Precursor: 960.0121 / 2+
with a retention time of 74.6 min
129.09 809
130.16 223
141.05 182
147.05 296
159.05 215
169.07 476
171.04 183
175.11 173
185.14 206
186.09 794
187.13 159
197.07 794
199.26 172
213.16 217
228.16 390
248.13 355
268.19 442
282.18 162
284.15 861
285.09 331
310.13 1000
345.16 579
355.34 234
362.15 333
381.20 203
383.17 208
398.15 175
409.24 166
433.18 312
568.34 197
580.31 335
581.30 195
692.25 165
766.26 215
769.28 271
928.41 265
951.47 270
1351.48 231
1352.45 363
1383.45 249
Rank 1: LGIVK(cam)PWNSTWFANTK
P(correct): 0.90
Mods: carbamidomethylation on K5 | Calculated monoisotopic mass: 1918.0101 Da | Explained intensity: 42% | Order not shown by the fragments: L1-G2, P6-T10
Matched peaks:
b3	284.15
y1-H2O	129.09
y3-NH3	345.16
y2	248.13
y5	580.31
y3	362.15
y4	433.18
y1	147.05
y12²⁺	769.28
a4	355.34
y11	1351.48
imm. W	159.05
y6	766.26
b4	383.17
b5	568.34
b2	171.04

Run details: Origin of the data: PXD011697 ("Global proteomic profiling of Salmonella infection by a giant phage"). The sample derives from Salmonella phage SPN3US. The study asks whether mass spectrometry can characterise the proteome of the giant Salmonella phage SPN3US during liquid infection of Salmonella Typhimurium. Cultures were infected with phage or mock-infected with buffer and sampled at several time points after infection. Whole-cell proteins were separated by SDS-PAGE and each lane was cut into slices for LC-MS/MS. The proteins had been digested by trypsin. Mass spectrometer used: Orbitrap Fusion Lumos. The fragment scans are low resolution (about ±0.5 m/z).